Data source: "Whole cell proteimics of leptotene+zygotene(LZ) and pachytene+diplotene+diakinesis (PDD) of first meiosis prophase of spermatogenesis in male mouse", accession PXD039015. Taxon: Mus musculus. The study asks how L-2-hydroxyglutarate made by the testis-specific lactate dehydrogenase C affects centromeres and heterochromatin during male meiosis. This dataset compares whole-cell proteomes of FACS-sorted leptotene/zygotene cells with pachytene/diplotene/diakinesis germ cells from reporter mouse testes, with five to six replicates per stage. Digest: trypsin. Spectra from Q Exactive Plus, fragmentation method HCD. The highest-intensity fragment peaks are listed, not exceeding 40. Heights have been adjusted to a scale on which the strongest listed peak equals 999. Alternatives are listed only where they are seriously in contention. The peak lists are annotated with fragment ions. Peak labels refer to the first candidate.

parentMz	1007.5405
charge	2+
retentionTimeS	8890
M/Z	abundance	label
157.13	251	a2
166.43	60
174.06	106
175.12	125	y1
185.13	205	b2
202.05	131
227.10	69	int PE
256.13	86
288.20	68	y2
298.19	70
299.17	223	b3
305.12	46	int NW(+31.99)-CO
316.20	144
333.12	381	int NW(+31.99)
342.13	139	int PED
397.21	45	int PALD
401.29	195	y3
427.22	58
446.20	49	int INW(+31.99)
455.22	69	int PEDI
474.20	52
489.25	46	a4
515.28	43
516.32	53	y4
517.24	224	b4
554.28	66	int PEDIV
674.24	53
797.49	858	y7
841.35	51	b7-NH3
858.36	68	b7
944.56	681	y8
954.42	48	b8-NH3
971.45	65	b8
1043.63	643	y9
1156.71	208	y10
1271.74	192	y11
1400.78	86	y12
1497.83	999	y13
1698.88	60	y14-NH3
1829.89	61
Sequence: AINW(+31.99)PEDIVFPALDILR (confidence 90%)
Mods: dioxidation on W4
Calculated mass: 2013.0571 Da
Precursor mass error: +4.6 ppm
Intensity explained: 88%
Backbone bonds with an ion: 13 of 16
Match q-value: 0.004
Taxon: Mus musculus
Order not fixed by the main ion series: A1-I2, P11-L13